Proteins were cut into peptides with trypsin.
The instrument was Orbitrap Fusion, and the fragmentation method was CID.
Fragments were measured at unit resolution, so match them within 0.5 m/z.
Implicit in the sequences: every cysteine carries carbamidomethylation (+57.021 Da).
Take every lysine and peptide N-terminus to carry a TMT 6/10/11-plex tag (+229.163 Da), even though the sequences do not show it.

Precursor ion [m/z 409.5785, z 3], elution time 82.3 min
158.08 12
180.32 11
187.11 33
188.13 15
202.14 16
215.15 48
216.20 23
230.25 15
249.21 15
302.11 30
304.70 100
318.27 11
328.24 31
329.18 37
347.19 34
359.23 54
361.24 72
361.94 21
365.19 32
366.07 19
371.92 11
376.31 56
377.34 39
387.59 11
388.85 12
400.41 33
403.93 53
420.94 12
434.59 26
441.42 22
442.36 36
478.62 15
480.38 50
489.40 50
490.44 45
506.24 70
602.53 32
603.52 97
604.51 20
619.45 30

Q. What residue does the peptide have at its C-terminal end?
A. Residue: arginine (R).

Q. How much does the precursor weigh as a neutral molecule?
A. Subtract 1.00728 from the m/z and multiply the result by 3: 1225.714 Da.

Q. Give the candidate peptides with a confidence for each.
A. {"IHQLFPSR": "99%"}

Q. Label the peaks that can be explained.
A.
- 304.70: b3^2+
- 361.24: b4^2+
- 506.24: y4
- 359.23: y3
- 403.93: prec-H2O^3+
- 480.38: b2
- 619.45: y5
- 158.08: y1-NH3
- 180.32: y3^2+